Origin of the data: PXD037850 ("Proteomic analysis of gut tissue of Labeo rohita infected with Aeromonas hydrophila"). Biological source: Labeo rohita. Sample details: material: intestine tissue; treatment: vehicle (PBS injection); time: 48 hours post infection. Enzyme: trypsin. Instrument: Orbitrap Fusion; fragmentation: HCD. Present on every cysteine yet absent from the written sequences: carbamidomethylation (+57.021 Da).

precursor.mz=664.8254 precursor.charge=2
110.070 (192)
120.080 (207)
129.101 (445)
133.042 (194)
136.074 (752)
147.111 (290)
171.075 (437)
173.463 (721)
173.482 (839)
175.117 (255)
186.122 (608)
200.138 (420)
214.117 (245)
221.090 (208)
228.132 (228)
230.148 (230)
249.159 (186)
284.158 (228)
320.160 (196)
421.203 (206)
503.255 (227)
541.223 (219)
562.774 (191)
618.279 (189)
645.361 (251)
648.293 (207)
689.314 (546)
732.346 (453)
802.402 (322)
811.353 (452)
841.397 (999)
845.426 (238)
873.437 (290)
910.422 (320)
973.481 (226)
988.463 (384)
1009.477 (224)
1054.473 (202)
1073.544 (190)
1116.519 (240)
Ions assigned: y1 (175.117), y6 (648.293), y7 (811.353), y8 (910.422), y9 (1009.477), b2 (221.090), b3 (320.160), imm(Y) (136.074)
Sequence: YGVVVYEGETGR, firm
Precursor error: -3.4 ppm | Bond coverage: 6 of 11 | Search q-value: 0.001 | Order not shown by the fragments: Y1-G2, E7-G11
Probably co-isolated: NVQDAIADAEQR (2+), giving b2 (214.117), y4 (503.255), y5 (618.279), y6 (689.314), y7 (802.402), y8 (873.437), y9 (988.463), y10 (1116.519)